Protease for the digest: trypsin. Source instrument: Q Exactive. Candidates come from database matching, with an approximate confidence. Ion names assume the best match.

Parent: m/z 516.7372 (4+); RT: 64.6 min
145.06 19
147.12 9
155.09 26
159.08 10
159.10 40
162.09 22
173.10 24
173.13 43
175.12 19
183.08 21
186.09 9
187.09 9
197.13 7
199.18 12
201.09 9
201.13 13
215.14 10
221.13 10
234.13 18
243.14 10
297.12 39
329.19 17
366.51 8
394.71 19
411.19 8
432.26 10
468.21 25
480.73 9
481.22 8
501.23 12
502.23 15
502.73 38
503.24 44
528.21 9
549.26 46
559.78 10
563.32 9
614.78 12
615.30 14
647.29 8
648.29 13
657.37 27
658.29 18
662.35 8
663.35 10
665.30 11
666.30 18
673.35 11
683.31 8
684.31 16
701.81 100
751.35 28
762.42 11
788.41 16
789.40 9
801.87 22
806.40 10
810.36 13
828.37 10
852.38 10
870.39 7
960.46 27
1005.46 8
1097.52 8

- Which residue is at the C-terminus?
  Arginine, symbol R.

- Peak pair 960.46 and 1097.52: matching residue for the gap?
  The step is 137.06; histidine (H) has residue mass 137.06 and matches it.

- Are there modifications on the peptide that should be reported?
  Negative.

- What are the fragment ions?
  y12(2+) (701.81); y9(2+) (549.26); b3-18 (297.12); y13(2+) (751.35); y8 (960.46); y5 (657.37); y12(3+) (468.21); y14(2+) (801.87); y6(2+) (394.71); y5(2+) (329.19); y6 (788.41); y10(2+) (614.78); y13(3+) (501.23); y3 (432.26); y8(2+) (480.73); y9 (1097.52); y9(3+) (366.51)

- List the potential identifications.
  EANFTVSSMHGDMPQKER
Confidence in the match: confident, 99%

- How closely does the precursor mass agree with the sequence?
  Theoretical m/z = 516.7373, thus error = -0.2 ppm.

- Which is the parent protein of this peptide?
  Eukaryotic initiation factor 4A-III (EIF4A3, P38919, Homo sapiens), residues 299 to 316; number of other genes with the same peptide: 3.

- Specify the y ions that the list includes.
  y3, y5, y6, y8, y9, y10, y12, y13 and y14.

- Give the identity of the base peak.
  The m/z 701.81 peak is y12(2+), meaning the last 12 residues (SSMHGDMPQKER), charge 2+.